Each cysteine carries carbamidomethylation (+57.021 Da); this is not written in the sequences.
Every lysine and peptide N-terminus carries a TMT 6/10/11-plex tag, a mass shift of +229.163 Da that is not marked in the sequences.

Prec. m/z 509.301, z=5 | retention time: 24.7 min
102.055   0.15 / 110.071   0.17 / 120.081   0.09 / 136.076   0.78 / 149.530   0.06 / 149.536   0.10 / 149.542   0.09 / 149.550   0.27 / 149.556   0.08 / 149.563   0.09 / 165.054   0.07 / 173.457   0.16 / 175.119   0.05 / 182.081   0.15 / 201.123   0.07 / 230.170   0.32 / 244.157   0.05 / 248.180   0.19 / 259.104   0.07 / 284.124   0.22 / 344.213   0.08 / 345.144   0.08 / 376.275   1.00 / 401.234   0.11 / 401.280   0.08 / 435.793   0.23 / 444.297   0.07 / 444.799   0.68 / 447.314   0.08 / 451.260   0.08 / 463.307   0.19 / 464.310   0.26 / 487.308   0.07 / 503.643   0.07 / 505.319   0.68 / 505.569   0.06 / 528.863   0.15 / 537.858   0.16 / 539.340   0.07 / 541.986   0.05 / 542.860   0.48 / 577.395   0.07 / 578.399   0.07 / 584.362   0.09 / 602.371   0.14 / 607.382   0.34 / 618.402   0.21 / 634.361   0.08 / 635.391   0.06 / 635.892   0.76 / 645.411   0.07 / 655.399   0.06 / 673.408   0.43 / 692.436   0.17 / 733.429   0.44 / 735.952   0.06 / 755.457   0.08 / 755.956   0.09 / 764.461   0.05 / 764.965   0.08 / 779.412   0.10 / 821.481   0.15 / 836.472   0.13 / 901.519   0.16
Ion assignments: 376.28 = y1, 635.89 = b8++, 505.32 = y2, 444.80 = b4++, 542.86 = b6++, 733.43 = y4, 607.38 = b7++, 230.17 = tag ion, 435.79 = b4-H2O++, 284.12 = int(PAD), 618.40 = y3, 692.44 = b9++, 901.52 = y6, 102.06 = immonium E, 821.48 = b12++, 779.41 = y13++, 755.96 = b11-H2O++ M+1, 755.46 = b11-H2O++, 451.26 = y6++, 764.97 = b11++ M+1, 401.28 = b3++, 201.12 = int(LS), 259.10 = int(SGN), 487.31 = y2-H2O, 735.95 = b10++, 764.46 = b11++, 244.16 = y2-H2O++
Top hit: LKTSPVEGLSGNPADLEK
Certainty: firm
Competing matches: none close
Molecular formula: C104[13C]12H195N24[15N]3O35
Theoretical neutral mass: 2541.4623 Da
Bonds covered: 14 of 17
Neutral mass: 2541.469 Da
Residues whose order the peaks leave open: L1-T3, P13-A14

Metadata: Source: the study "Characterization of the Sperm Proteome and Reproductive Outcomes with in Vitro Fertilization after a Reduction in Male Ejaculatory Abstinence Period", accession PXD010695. organism=Homo sapiens. The sample: material: sperm from semen; clinical group: normal. enzyme=trypsin. MS2 spectra: HCD, acquired on Orbitrap Fusion.